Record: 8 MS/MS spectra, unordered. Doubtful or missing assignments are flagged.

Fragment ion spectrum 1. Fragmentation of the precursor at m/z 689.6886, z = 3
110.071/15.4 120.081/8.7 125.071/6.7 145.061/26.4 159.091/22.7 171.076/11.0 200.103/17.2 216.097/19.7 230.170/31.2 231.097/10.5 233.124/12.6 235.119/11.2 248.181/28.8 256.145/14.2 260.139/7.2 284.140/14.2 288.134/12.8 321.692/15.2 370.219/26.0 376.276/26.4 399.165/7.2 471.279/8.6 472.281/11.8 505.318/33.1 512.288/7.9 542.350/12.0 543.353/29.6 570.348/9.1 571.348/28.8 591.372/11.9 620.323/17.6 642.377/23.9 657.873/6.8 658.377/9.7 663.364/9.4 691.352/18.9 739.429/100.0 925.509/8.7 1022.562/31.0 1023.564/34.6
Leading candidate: SGAQATWTELPWPHEK[TMT6plex]
Posterior probability: 99%
Peaks accounted for: 110.071 is Imm-H | 145.061 is b2 | 159.091 is Imm-W | 200.103 is AQ internal | 216.097 is b3 | 230.170 is tag ion | 231.097 is TE internal | 235.119 is PH internal | 256.145 is PW-CO internal | 260.139 is TW-CO internal | 284.140 is PW internal | 288.134 is TW internal | 321.692 is y3^2 | 370.219 is y4^2 | 376.276 is y1 | 505.318 is y2 | 642.377 is y3 | 739.429 is y4 | 925.509 is y5 | 1022.562 is y6 | 1023.564 is y6 M+1

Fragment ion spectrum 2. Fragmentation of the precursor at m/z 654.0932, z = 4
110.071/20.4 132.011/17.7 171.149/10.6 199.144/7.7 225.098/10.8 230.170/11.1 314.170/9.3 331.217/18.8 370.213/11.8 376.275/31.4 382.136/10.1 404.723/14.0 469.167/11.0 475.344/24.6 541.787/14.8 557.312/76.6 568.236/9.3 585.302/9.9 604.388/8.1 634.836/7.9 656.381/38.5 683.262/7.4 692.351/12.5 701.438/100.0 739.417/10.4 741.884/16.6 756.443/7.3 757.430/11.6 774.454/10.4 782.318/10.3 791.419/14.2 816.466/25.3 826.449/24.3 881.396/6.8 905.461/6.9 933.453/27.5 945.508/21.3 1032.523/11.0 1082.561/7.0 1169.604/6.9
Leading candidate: no peptide assigned

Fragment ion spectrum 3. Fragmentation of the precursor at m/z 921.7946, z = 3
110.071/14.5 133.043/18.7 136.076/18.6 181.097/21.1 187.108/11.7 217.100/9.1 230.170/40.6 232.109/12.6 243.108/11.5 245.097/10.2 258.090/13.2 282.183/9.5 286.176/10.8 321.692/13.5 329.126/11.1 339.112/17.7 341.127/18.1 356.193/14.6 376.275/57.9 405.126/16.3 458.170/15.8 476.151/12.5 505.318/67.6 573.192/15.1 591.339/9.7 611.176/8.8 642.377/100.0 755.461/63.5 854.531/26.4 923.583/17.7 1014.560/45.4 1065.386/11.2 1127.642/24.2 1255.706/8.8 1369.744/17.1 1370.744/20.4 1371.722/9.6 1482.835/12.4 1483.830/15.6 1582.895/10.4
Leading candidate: M[Oxidation]PC[Carbamidomethyl]AEDYLSVVLNQLC[Carbamidomethyl]VLHEK[TMT6plex]
Posterior probability: 85%
Could also be: MP[Oxidation]C[Carbamidomethyl]AEDYLSVVLNQLC[Carbamidomethyl]VLHEK[TMT6plex] (confidence 10%)
Too few site-determining ions to place the modification firmly.
Peaks accounted for for the first candidate: 110.071 is Imm-H | 133.043 is Imm-C(cam) | 136.076 is Imm-Y | 181.097 is b2-CH4SO | 187.108 is SV internal | 217.100 is a2 | 230.170 is tag ion | 243.108 is NQ internal | 245.097 is b2 | 258.090 is PC[Carbamidomethyl] internal | 286.176 is SVV internal | 321.692 is y3^2 | 329.126 is PC[Carbamidomethyl]A internal | 341.127 is b3-CH4SO | 356.193 is LNQ internal | 376.275 is y1 | 405.126 is b3 | 458.170 is PC[Carbamidomethyl]AE internal | 505.318 is y2 | 642.377 is y3 | 755.461 is y4 | 854.531 is y5 | 1014.560 is y6 | 1127.642 is y7 | 1255.706 is y8 | 1369.744 is y9 | 1370.744 is y9 M+1 | 1482.835 is y10 | 1483.830 is y10 M+1

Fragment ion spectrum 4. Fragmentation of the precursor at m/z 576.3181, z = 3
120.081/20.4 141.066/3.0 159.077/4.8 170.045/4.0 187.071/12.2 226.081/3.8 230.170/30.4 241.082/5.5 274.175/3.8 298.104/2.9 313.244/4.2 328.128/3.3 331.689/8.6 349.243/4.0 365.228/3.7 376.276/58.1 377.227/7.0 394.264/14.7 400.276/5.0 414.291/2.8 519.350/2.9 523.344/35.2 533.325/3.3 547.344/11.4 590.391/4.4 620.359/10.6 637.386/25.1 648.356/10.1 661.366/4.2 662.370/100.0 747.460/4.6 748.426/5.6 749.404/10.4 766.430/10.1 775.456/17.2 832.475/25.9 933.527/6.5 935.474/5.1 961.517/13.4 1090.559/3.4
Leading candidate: [TMT6plex]-FK[Acetyl]DLGEENFK[TMT6plex]
Posterior probability: 90%
Peaks accounted for: 120.081 is Imm-F | 159.077 is GE-CO internal | 187.071 is GE internal | 230.170 is tag ion | 274.175 is b2^2 | 331.689 is b3^2 | 349.243 is a1 | 376.276 is y1 | 519.350 is a2 | 523.344 is y2 | 547.344 is b2 | 620.359 is y3-NH3 | 637.386 is y3 | 662.370 is b3 | 747.460 is a4 | 749.404 is y4-NH3 | 766.430 is y4 | 775.456 is b4 | 832.475 is b5 | 933.527 is a6 | 935.474 is y6-NH3 | 961.517 is b6 | 1090.559 is b7

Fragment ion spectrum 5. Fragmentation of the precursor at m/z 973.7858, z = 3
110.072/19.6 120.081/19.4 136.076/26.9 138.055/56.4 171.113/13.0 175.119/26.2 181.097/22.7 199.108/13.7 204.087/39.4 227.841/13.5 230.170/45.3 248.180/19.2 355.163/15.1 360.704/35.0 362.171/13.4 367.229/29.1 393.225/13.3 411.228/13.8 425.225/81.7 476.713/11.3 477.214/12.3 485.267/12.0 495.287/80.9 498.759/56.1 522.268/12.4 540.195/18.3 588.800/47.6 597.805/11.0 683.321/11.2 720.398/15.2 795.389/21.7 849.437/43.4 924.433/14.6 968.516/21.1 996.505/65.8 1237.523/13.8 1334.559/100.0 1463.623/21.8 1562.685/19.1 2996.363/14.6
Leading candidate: [TMT6plex]-HQPQEFPTYVEPTN[Ammonia-loss]DEIC[Carbamidomethyl]EAFR
Posterior probability: 70%
Could also be: other (confidence 30%)
Peaks accounted for: 110.072 is Imm-H | 120.081 is Imm-F | 136.076 is Imm-Y | 171.113 is PT-CO internal | 175.119 is y1 | 181.097 is PT-H2O internal | 199.108 is PT internal | 230.170 is tag ion | 355.163 is PQE internal | 360.704 is b4^2 | 362.171 is PTY internal | 367.229 is b1 | 393.225 is y3 | 425.225 is b5^2 | 495.287 is b2 | 498.759 is b6^2 | 522.268 is y4 | 540.195 is PTN[Ammonia-loss]DE internal | 588.800 is b8-H2O^2 | 597.805 is b8^2 | 720.398 is b4 | 795.389 is y6 | 849.437 is b5 | 924.433 is y7 | 968.516 is a6 | 996.505 is b6 | 1237.523 is y10 | 1334.559 is y11 | 1463.623 is y12 | 1562.685 is y13

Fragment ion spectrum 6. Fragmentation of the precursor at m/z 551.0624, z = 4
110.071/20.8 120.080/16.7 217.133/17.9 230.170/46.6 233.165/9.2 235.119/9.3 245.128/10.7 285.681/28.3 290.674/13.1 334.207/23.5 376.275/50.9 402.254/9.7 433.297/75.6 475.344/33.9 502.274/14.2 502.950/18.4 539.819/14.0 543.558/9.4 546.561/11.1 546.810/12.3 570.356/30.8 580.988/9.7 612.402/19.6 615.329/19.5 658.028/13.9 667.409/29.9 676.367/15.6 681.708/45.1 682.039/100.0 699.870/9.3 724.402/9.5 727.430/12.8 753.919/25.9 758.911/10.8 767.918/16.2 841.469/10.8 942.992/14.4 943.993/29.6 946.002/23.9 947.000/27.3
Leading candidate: unknown

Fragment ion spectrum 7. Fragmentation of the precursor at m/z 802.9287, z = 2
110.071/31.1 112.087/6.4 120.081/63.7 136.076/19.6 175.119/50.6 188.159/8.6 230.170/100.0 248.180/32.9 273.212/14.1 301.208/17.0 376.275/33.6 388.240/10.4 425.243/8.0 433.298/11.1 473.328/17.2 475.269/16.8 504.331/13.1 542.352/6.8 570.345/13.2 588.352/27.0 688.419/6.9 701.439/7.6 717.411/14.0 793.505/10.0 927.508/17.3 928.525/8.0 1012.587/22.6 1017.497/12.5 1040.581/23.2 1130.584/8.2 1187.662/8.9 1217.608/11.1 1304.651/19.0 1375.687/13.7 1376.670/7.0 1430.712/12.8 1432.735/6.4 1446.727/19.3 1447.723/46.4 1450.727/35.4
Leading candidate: [TMT6plex]-ASSIIDE[Dehydrated]LFQDR
Posterior probability: 45%
Could also be: [TMT6plex]-ASSIID[Dehydrated]ELFQDR (confidence 45%)
Too few site-determining ions to place the modification firmly.
Peaks accounted for for the first candidate: 112.087 is Imm-R-NH3 | 120.081 is Imm-F | 175.119 is y1 | 230.170 is tag ion | 273.212 is a1 | 301.208 is b1 | 388.240 is b2 | 475.269 is b3 | 570.345 is b4-H2O | 588.352 is b4 | 701.439 is b5 | 927.508 is b7 | 1012.587 is a8 | 1017.497 is y8 | 1040.581 is b8 | 1130.584 is y9 | 1187.662 is b9 | 1217.608 is y10 | 1304.651 is y11 | 1430.712 is b11

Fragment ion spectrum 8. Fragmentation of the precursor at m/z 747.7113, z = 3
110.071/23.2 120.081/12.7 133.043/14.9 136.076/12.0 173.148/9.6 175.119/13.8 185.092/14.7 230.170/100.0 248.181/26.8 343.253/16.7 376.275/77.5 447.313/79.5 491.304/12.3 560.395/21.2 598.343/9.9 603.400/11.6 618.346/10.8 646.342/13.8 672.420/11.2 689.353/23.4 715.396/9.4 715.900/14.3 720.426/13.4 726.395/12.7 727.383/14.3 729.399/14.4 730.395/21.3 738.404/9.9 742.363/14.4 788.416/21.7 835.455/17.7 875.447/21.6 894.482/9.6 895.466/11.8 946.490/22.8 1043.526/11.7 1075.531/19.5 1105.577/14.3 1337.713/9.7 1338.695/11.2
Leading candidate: [TMT6plex]-IE[Carbamidomethyl]C[Carbamidomethyl]VSAETTEDC[Carbamidomethyl]IAK[TMT6plex]
Posterior probability: 90%
Peaks accounted for: 133.043 is Imm-C(cam) | 230.170 is tag ion | 343.253 is b1 | 376.275 is y1 | 447.313 is y2 | 560.395 is y3 | 689.353 is b3 | 720.426 is y4 | 788.416 is b4 | 835.455 is y5 | 875.447 is b5 | 946.490 is b6 | 1075.531 is b7

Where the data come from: Biological source: Homo sapiens. Experimental condition: material: vitreous humor. Proteins were digested with trypsin. Acquisition details: instrument Orbitrap Exploris 480, fragmentation HCD.